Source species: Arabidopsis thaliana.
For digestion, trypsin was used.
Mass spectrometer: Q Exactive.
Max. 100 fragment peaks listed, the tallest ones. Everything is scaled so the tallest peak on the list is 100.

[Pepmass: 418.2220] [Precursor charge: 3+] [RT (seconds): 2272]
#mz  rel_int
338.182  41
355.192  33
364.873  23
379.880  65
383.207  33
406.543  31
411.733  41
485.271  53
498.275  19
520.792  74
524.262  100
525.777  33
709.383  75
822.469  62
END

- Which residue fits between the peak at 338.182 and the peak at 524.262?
  With a residue mass of 186.079, tryptophan (W) matches the gap of 186.080.

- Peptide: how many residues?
  It has 9 residues.

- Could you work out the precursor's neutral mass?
  1251.644 Da, calculated as (m/z − 1.00728) × 3.

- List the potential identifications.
  DPAFLK[Carbamidomethyl]WYR
Reliability: strong

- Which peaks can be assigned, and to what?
  338.182 → y(2)
355.192 → y(4)++
379.880 → y(8)+++
411.733 → y(5)++
485.271 → y(6)++
520.792 → y(7)++
524.262 → y(3)
709.383 → y(4)
822.469 → y(5)